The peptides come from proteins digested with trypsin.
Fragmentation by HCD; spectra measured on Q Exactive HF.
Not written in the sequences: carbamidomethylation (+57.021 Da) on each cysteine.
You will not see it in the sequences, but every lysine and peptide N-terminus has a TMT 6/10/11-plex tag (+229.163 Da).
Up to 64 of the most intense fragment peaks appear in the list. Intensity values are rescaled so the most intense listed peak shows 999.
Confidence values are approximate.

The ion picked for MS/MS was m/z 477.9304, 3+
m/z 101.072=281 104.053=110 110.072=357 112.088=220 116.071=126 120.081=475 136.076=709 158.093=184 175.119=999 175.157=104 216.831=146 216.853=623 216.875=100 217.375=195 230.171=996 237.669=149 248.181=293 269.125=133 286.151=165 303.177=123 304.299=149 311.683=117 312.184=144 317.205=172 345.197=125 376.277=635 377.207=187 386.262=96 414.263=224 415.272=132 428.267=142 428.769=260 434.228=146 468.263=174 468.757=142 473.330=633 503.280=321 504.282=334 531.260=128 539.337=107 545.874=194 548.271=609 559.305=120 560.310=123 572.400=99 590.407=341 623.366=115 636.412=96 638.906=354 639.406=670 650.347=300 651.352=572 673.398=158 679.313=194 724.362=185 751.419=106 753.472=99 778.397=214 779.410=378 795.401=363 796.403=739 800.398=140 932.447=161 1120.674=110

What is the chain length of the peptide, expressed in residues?
8 residues in total.

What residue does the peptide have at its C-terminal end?
Lysine (K)

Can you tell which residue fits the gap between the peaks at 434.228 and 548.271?
The match is asparagine (N): gap 114.043, residue mass 114.043.

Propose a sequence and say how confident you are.
GM(+15.99)NMYLTK (firm, 98%)

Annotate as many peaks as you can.
376.277 y1, 590.407 y3, 753.472 y4, 434.228 b2, 548.271 b3, 679.313 b4, 572.400 y3-H2O, 104.053 immonium M, 136.076 immonium Y, 230.171 intact tag

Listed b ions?
b2, b3 and b4.

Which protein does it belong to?
Aminopeptidase (Npepps, F1M9V7), residues 461 to 468.

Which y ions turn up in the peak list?
y1, y3 and y4.